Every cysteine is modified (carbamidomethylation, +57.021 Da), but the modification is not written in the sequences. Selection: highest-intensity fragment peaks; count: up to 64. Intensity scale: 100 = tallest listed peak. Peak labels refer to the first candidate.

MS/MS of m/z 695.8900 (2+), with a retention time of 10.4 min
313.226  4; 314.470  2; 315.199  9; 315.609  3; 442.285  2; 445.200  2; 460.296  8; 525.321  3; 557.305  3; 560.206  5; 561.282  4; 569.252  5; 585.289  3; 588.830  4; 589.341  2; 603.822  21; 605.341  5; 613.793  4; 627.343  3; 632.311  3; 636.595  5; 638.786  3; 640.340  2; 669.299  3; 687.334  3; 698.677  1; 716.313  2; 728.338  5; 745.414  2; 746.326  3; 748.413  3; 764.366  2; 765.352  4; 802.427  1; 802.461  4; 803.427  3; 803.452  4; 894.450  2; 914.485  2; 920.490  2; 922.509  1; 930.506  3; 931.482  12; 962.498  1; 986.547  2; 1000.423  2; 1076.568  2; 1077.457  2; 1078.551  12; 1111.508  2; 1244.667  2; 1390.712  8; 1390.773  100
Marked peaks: prec+ = 1390.773, y12++ = 603.822, y11+ = 1078.551, y10+ = 931.482, y3+ = 315.199, b4+ = 460.296, b3+ = 313.226, b4-H2O+ = 442.285, b11+ = 1076.568, y8+ = 745.414, b5+ = 589.341, b13+ = 1244.667, y9+ = 802.427
First choice: LAKFEGGSSAKPAK
Estimated confidence: confident
Formula: C62H103N17O19 | Monoisotopic mass: 1389.7616 Da | Share of listed intensity explained: 59% | Bond coverage: 7 of 13 | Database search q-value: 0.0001 | Residues the ladder does not order: L1-A2, G7-K11, P12-A13

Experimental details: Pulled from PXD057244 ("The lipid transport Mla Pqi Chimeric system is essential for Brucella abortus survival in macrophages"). organism=Brucella abortus. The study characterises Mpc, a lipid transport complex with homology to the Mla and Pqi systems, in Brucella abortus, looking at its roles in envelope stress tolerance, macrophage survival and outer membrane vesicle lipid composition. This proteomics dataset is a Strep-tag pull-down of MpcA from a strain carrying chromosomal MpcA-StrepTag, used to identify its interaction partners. Cells lysed with DDM buffer and sonicated; avidin blocking; MpcA-StrepTag affinity purification on MagStrep XT beads; FASP tryptic digestion; LC-MS/MS on a timsTOF Pro. The sample: material: cell lysate; extract: Strep-tag affinity pull-down of MpcA (MagStrep XT beads). Digest: trypsin. Run on timsTOF Pro.